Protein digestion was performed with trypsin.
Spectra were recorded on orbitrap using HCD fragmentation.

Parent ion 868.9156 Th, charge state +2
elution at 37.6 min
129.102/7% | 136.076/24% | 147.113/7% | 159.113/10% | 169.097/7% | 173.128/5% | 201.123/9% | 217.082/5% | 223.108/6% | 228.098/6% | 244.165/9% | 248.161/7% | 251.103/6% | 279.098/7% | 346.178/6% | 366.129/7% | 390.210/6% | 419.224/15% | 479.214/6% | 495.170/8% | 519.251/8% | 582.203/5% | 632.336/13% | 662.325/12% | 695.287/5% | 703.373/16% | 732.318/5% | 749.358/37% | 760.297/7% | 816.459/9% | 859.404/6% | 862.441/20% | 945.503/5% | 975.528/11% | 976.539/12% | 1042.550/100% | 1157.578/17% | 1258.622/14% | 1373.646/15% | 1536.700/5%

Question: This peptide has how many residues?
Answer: 15 residues.

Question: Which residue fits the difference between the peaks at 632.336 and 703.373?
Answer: Subtraction gives 71.037, which matches the residue mass of alanine (A) (71.037).

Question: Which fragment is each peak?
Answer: 136.08 = imm. Y, 173.13 = a2, 201.12 = b2, 217.08 = int(DT), 223.11 = int(SY-CO), 251.10 = int(SY), 279.10 = int(YD), 346.18 = b3-H2O, 366.13 = int(SYD), 390.21 = y3, 479.21 = b4, 495.17 = int(YDTD), 519.25 = y4, 632.34 = y5, 695.29 = b6, 703.37 = y6, 816.46 = y7, 945.50 = y8, 1042.55 = y9, 1157.58 = y10, 1258.62 = y11, 1373.65 = y12, 1536.70 = y13

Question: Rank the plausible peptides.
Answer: ISYDTDPELALENTR
P(correct): 0.90

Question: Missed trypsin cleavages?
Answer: The peptide contains none.

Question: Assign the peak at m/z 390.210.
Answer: mz=390.210; ion=y3; description=the last 3 residues (NTR), charge 1+

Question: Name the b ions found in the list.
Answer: b2, b4 and b6.

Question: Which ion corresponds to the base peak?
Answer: The ion observed at m/z 1042.550 is y9. It represents the last 9 residues (PELALENTR), charge 1+.